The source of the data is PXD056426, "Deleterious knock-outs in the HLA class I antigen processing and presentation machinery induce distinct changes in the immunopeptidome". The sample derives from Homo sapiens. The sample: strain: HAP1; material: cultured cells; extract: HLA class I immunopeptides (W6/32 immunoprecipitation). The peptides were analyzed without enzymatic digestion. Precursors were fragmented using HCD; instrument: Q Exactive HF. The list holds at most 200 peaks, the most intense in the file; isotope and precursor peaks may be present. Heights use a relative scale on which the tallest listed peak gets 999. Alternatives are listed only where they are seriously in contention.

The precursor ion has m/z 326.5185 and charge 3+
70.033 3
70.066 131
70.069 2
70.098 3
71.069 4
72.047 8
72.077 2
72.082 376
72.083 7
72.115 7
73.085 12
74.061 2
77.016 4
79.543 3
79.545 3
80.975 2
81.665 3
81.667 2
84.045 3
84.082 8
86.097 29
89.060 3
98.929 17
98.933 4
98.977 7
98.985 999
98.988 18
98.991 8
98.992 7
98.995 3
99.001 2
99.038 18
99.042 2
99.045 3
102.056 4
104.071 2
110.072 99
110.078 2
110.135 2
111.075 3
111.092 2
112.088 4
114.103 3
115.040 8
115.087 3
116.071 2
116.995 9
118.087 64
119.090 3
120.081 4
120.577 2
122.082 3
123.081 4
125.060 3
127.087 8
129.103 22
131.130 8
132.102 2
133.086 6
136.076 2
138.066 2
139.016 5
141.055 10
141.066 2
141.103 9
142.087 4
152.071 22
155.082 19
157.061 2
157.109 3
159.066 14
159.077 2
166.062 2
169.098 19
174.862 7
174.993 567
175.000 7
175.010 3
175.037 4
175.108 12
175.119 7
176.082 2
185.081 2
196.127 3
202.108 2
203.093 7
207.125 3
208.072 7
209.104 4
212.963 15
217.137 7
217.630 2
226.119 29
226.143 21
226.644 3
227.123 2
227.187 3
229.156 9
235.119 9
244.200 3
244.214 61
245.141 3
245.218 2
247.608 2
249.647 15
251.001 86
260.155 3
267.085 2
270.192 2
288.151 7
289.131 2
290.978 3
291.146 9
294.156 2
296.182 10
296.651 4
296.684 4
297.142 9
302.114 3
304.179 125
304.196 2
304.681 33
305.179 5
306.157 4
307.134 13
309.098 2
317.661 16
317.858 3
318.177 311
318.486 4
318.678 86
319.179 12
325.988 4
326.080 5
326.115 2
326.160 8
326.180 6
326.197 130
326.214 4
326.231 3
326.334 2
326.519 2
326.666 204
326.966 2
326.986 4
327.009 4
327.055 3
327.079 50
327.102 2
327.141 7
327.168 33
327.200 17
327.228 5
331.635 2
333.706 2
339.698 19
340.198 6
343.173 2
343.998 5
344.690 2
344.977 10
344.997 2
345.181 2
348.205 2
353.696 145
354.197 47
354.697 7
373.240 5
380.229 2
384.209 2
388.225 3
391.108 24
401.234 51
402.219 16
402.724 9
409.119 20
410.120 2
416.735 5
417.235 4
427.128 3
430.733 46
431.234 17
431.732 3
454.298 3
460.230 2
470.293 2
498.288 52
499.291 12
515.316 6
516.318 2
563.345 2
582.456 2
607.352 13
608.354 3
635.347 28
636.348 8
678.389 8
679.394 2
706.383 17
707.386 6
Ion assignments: 70.066 (Imm-P); 71.069 (Imm-P M+1); 72.082 (Imm-V); 73.085 (Imm-V M+1); 86.097 (Imm-L/I); 110.072 (Imm-H); 111.075 (Imm-H M+1); 112.088 (Imm-R-NH3); 118.087 (y1); 119.090 (y1 M+1); 175.108 (y2); 226.119 (APG internal); 227.123 (APG internal M+1); 249.647 (b4^2); 260.155 (a2); 288.151 (b2); 306.157 (PHA internal); 318.177 (b5^2); 318.678 (b5^2 M+1); 319.179 (b5^2 M+2); 326.519 (prec^3); 344.690 (b6-H2O^2); 345.181 (b6-NH3^2); 348.205 (LPH internal); 353.696 (b6^2); 354.197 (b6^2 M+1); 354.697 (b6^2 M+2); 373.240 (a3); 384.209 (b3-NH3); 401.234 (b3); 402.219 (b7^2); 402.724 (b7^2 M+1); 430.733 (b8^2); 431.234 (b8^2 M+1); 431.732 (b8^2 M+2); 460.230 (PHAPG internal); 470.293 (a4); 498.288 (b4); 499.291 (b4 M+1); 607.352 (a5); 608.354 (a5 M+1); 635.347 (b5); 636.348 (b5 M+1); 678.389 (a6); 679.394 (a6 M+1); 706.383 (b6); 707.386 (b6 M+1)
Proposed sequence: RMLPHAPGV [0.99]
Monoisotopic mass: 976.5277 Da | Precursor mass error: +6.1 ppm | Explained intensity: 36% | Measured neutral mass: 976.534 Da | Order not fixed by the main ion series: R1-M2